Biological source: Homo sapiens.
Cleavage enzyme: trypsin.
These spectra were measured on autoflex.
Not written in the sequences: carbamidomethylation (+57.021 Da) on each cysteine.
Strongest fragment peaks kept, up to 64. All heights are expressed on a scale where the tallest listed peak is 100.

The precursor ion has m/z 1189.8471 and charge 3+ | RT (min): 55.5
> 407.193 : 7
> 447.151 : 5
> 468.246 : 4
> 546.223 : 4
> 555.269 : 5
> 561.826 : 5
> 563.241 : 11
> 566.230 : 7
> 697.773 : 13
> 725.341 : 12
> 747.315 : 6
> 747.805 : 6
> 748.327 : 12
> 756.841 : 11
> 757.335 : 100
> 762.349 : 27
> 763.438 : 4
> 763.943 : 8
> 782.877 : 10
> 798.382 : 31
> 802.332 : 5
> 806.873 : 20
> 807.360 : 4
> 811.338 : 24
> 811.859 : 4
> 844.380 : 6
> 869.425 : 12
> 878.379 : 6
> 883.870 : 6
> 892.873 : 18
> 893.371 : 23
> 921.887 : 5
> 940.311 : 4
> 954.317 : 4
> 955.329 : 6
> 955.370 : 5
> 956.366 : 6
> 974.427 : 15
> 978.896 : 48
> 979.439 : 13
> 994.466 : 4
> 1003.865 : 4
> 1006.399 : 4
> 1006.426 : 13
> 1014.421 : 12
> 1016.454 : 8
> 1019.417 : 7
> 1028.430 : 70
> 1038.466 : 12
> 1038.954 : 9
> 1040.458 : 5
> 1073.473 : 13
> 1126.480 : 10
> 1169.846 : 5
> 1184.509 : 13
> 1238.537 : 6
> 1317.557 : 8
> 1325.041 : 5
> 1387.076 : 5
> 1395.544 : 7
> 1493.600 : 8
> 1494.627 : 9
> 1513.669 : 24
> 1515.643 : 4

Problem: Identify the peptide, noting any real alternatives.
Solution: LERS(+79.97)PVDESGDEVQYGDVPVENGM(+15.99)APFFEMK
Probability: 95%
Could also be: none close

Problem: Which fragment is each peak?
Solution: 407.19 [y3]; 566.23 [b4]; 697.77 [b12 2+]; 747.32 [b13 2+]; 748.33 [y13-NH3 2+]; 756.84 [y13 2+]; 762.35 [b6]; 798.38 [y6]; 802.33 [b14-H2O 2+]; 811.34 [b14 2+]; 869.43 [y7]; 883.87 [b15-H2O 2+]; 892.87 [b15 2+]; 893.37 [b15 2+ isotope]; 978.90 [b17 2+]; 979.44 [b18-H3PO4 2+]; 1006.43 [b8]; 1016.45 [y8]; 1019.42 [b18-H2O 2+]; 1028.43 [b18 2+]; 1073.47 [y9]; 1126.48 [b20 2+]; 1493.60 [b13]

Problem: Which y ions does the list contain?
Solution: y3, y6, y7, y8, y9 and y13.

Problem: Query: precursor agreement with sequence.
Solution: The calculated m/z is 1189.8492, so the error is -1.8 ppm.